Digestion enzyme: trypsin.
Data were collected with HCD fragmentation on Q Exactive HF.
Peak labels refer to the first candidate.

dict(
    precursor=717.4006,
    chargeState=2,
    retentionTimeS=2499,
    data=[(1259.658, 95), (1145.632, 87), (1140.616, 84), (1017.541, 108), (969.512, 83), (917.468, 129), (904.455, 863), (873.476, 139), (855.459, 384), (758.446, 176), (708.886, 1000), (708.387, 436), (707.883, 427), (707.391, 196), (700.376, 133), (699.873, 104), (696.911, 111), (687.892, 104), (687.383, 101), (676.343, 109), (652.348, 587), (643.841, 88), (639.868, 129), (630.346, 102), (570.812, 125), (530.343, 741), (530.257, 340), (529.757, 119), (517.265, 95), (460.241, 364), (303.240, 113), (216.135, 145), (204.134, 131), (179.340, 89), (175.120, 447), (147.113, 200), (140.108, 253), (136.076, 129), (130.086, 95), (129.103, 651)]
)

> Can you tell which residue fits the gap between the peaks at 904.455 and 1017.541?
It works out to 113.086, which fits leucine or isoleucine (L/I) (residue mass 113.084).

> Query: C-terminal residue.
Arginine (R)

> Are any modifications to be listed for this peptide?
None.

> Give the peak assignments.
y1 at 175.12 | y4 at 530.34 | y6 at 758.45 | y7 at 873.48 | b6 at 676.34 | b8 at 904.46 | b9 at 1017.54 | b10 at 1145.63 | b11^2 at 630.35 | precursor-H2O^2 at 708.39 | precursor-NH3^2 at 708.89 | immonium Y at 136.08

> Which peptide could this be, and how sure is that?
YGAIRDIDLKNR
Certainty: firm, 99%
Could also be: none close